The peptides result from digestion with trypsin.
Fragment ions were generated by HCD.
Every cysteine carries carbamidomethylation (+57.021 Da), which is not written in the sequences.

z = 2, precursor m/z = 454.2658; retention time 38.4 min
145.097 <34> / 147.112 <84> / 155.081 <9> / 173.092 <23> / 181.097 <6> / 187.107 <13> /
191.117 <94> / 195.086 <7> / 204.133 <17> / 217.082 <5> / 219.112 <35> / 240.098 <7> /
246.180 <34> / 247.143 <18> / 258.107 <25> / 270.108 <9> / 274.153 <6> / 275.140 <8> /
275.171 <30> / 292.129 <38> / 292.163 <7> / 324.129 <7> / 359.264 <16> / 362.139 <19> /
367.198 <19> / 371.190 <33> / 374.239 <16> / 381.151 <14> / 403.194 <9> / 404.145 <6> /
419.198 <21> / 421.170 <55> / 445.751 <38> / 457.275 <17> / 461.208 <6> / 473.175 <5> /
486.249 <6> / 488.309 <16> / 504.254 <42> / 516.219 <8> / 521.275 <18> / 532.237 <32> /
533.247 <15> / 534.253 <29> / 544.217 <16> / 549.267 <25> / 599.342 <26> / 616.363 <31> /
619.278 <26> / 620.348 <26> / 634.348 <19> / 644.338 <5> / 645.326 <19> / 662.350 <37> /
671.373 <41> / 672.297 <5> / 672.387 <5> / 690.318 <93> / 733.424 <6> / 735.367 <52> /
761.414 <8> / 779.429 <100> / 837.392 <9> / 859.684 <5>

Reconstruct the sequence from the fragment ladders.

The 2+ precursor ion, m/z 454.2658, has neutral mass 906.517 Da.

The y ions, taken from the C-terminus, build up from water plus a proton (19.018):
y1 147.112: +128.094 = K
y2 246.180: +99.068 = V
y3 359.264: +113.084 = L/I
y4 488.309: +129.045 = E
y5 616.363: +128.054 = Q
y6 779.429: +163.066 = Y
Last y ion to whole peptide (MH+): 128.10 = K

We read the b series from the N-terminus, starting from a proton (1.007):
b2 292.163: +291.156 = possibly K + Y (order not shown)
b4 549.267: +257.104 = possibly A + W, or E + Q (order not shown)
b5 662.350: +113.083 = L/I
b6 761.414: +99.064 = V
Difference between MH+ less water and the last b ion: 128.10 = K

Record: peptide KYQEIVK, matched; mass 906.517 Da, calculated. The masses do not tell L from I, so that choice is not read from the ladders.

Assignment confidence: 99%
Ions assigned:
779.429: y6
147.112: y1
421.170: internal YQE
445.751: p-NH3(2+)
662.350: b5
246.180: y2
371.190: internal QEI
532.237: b4-NH3
616.363: y5
534.253: internal YQEI
599.342: y5-NH3
549.267: b4
645.326: b5-NH3
359.264: y3
488.309: y4
403.194: b3-NH3
761.414: b6
275.140: b4(2+)
292.163: b2
274.153: b2-H2O
733.424: a6
644.338: b5-H2O
Probably co-isolated: ATDVM[Oxidation]VAGK, 2+, precursor 454.23. Ions: b2 173.092, y2 204.133, y3 275.171, y4 374.239, y5 521.275, y7 735.367